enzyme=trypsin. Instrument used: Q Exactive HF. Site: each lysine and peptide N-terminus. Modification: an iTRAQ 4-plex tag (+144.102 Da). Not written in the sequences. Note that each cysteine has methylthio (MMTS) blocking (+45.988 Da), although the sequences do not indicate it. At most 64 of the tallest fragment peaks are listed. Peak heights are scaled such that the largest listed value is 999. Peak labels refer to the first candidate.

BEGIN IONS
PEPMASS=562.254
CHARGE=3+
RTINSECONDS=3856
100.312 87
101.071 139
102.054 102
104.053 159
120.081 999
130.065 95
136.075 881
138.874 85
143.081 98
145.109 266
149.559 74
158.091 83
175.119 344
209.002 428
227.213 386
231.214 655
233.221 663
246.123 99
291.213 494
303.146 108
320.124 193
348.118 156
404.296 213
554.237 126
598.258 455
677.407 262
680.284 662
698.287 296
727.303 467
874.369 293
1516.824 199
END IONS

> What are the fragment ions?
{"y1": 175.12, "y4": 598.26, "y5": 727.30, "y6": 874.37, "b3": 554.24, "b5": 698.29, "y1-NH3": 158.09, "b5-H2O": 680.28, "imm. E": 102.05, "imm. M": 104.05, "imm. F": 120.08, "imm. Y": 136.08, "whole tag": 145.11}

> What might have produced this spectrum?
MYDGSLFEYMER
Probability: 99%

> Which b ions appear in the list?
b3 and b5.